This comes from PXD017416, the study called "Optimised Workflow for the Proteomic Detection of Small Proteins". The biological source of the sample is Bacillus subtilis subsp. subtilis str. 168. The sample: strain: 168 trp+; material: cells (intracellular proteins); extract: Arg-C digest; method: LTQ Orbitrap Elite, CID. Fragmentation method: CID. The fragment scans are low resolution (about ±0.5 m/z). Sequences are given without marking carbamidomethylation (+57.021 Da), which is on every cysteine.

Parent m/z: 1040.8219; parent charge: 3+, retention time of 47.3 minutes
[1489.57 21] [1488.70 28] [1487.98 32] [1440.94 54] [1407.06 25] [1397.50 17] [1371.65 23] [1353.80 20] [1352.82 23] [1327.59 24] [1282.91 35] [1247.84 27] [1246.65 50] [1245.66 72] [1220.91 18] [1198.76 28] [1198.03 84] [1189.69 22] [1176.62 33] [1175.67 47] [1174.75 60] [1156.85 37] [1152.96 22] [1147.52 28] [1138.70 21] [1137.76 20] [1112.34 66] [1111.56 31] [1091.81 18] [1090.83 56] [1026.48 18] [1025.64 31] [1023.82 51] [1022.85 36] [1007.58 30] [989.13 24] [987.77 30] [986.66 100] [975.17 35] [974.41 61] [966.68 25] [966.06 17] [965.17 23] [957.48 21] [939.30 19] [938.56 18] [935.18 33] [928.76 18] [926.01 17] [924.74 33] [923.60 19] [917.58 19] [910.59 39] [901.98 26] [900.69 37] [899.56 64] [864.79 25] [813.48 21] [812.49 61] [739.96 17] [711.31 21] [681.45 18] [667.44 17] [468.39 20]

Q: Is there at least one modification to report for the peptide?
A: The answer is no.

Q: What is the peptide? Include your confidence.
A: LQDAEAVTIGKLNMDEFAMGSSTENSAYK (confident, 99%)

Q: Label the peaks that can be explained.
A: [(468.39, "y4"), (711.31, "y6"), (812.49, "y7"), (899.56, "y8"), (986.66, "y9"), (1174.75, "y11"), (1245.66, "y12"), (1090.83, "y20(2+)"), (1147.52, "y21(2+)"), (1198.03, "y22(2+)"), (1282.91, "y24(2+)"), (938.56, "b17(2+)"), (974.41, "b18(2+)"), (1111.56, "b21(2+)"), (1327.59, "b25(2+)"), (1487.98, "b28(2+)"), (989.13, "y18-H2O(2+)"), (923.60, "b9-H2O"), (965.17, "b18-H2O(2+)"), (1397.50, "b27-H2O(2+)"), (813.48, "y7+i"), (900.69, "y8+i"), (987.77, "y9+i"), (1175.67, "y11+i"), (1246.65, "y12+i")]

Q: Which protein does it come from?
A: Glutamyl-tRNA(Gln) amidotransferase subunit A (gatA, O06491), residues 111 to 139.

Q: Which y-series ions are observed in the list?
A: y4, y6, y7, y8, y9, y11, y12, y20, y21, y22 and y24.

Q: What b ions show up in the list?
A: b17, b18, b21, b25 and b28.